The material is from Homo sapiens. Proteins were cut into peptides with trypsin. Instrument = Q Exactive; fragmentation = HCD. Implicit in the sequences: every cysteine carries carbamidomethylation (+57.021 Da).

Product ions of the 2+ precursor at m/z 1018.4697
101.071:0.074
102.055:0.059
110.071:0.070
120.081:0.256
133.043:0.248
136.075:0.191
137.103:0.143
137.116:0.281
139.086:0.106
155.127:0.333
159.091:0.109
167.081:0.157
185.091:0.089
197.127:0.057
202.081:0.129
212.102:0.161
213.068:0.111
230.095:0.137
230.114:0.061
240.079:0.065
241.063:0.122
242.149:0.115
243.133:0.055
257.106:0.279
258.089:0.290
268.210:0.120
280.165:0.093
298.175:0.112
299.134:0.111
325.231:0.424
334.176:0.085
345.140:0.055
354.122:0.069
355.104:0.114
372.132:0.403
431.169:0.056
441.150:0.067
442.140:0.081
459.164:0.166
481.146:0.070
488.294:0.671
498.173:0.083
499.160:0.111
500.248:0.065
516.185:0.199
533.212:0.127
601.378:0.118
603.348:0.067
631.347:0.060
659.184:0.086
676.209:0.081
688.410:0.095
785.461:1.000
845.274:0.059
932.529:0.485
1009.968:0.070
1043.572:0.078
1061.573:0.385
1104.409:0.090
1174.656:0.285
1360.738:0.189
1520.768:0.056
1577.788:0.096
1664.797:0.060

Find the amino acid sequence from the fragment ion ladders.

Precursor at m/z 1018.4697 and 2+, hence neutral mass 2034.925 Da.

From the C-terminus, the y series, with water plus one proton (19.018) as its origin:
y1 155.127: +136.109 = K(+8.01)
y2 268.210: +113.083 = L/I
y3 325.231: +57.021 = G
y4 488.294: +163.063 = Y
y5 601.378: +113.084 = L/I
y6 688.410: +87.032 = S
y7 785.461: +97.051 = P
y8 932.529: +147.068 = F
y9 1061.573: +129.044 = E
y10 1174.656: +113.083 = L/I
y11 1360.738: +186.082 = W
y12 1520.768: +160.030 = C(+57.02)
y13 1577.788: +57.020 = G
What is left from the last y ion to MH+: 458.14 = residues left unassigned

Starting from a proton (1.007), the b series reads from the N-terminus:
b2 258.089: +257.082 = perhaps C(+57.02) + P, or E + Q (order unknown)
b3 372.132: +114.043 = N
b4 459.164: +87.032 = S
b5 516.185: +57.021 = G
b6 676.209: +160.024 = C(+57.02)

These singly charged ions give only part of the sequence: (257.082 Da)NSGCWLEFPSLYGLK(+8.01). Read L as L or I.

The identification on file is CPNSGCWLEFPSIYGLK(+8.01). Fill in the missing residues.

257.082: C(+57.02)P, 257.083 by calculation
The whole peptide comes to 2034.942 Da, against 2034.925 measured.

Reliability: 0.90
Marked peaks:
m/z 155.127: y1 +K(+8.01)
m/z 268.210: y2 +L
m/z 325.231: y3 +G
m/z 488.294: y4 +Y
m/z 601.378: y5 +I
m/z 688.410: y6 +S
m/z 785.461: y7 +P
m/z 932.529: y8 +F
m/z 1061.573: y9 +E
m/z 1174.656: y10 +L
m/z 1360.738: y11 +W
m/z 1520.768: y12 +C
m/z 1577.788: y13 +G
m/z 258.089: b2 +CP
m/z 372.132: b3 +N
m/z 459.164: b4 +S
m/z 516.185: b5 +G
m/z 676.209: b6 +C
m/z 137.116: y1-H2O
m/z 240.079: b2-H2O
m/z 354.122: b3-H2O
m/z 355.104: b3-NH3
m/z 441.150: b4-H2O
m/z 442.140: b4-NH3
m/z 498.173: b5-H2O
m/z 499.160: b5-NH3
m/z 659.184: b6-NH3
m/z 845.274: b7-NH3
m/z 133.043: a1
m/z 230.095: a2
m/z 431.169: a4
m/z 1009.968: precursor-NH3++
m/z 167.081: PS-H2O internal
m/z 185.091: PS internal
m/z 202.081: NS internal
m/z 212.102: PN internal
m/z 243.133: LE internal
m/z 280.165: PSI-H2O internal
m/z 298.175: PSI internal
m/z 299.134: PNS internal
m/z 334.176: IYG internal
m/z 631.347: PSIYGL internal
m/z 102.055: Imm-E
m/z 120.081: Imm-F
m/z 136.075: Imm-Y
m/z 159.091: Imm-W